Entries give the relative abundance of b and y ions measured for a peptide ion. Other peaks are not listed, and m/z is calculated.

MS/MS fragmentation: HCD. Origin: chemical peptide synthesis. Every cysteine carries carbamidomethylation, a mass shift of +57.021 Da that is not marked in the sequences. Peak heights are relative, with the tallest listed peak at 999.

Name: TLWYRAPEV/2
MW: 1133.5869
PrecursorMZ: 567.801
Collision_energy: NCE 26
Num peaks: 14
118.086 30 y1
215.139 250 b2
344.182 60 y3
401.218 50 b3
415.219 20 y4
460.735 200 y7++
509.261 10 b8++
517.277 10 y8++
571.320 70 y5
720.383 40 b5
734.383 320 y6
791.420 60 b6
920.462 999 y7
1017.515 60 b8

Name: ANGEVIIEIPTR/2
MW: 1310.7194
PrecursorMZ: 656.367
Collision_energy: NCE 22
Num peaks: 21
175.119 20 y1
186.087 170 b2
243.109 70 b3
276.167 10 y2
372.151 280 b4
373.219 669 y3
470.795 20 y8++
471.220 340 b5
486.303 370 y4
535.316 10 y9++
584.304 290 b6
615.346 649 y5
620.848 10 y11++
697.388 130 b7
728.430 979 y6
826.430 130 b8
841.514 999 y7
939.515 130 b9
940.583 450 y8
1069.625 50 y9
1126.647 140 y10

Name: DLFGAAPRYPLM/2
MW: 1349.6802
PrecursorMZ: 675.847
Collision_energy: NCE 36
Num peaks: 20
150.058 130 y1
229.118 500 b2
263.142 30 y2
360.195 100 y3
376.187 70 b3
388.710 20 y6++
433.208 110 b4
488.258 30 y9++
504.245 90 b5
523.258 40 y4
575.282 30 b6
679.360 40 y5
776.412 999 y6
828.436 40 b8
847.449 440 y7
918.487 210 y8
975.508 739 y9
991.500 50 b9
1122.576 190 y10
1201.636 20 b11

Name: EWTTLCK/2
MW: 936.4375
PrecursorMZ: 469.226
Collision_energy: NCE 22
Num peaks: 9
147.113 110 y1
307.143 350 y2
311.665 180 y5++
316.129 80 b2
404.705 30 y6++
420.228 440 y3
521.275 679 y4
622.323 999 y5
808.402 20 y6

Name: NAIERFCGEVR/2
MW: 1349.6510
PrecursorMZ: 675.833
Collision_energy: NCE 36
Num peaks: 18
175.119 549 y1
186.087 390 b2
274.187 999 y2
299.171 180 b3
428.214 10 b4
460.251 90 y4
462.229 220 y7++
583.293 10 y9++
584.315 70 b5
618.811 20 y10++
620.282 140 y5
731.383 10 b6
767.350 290 y6
891.414 30 b7
948.436 80 b8
1077.478 689 b9
1165.578 10 y9
1176.547 80 b10

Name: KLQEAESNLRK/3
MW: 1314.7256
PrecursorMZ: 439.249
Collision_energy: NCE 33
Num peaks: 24
147.113 60 y1
242.186 110 b2
250.147 40 b4++
265.674 50 y4++
303.214 160 y2
309.190 230 y5++
370.245 170 b3
373.711 40 y6++
409.230 90 y7++
416.298 340 y3
473.751 70 y8++
499.287 370 b4
530.341 420 y4
537.781 60 y9++
570.325 270 b5
585.317 20 b10++
594.323 130 y10++
617.373 999 y5
699.367 90 b6
746.416 400 y6
786.399 20 b7
817.453 340 y7
946.495 340 y8
1074.554 30 y9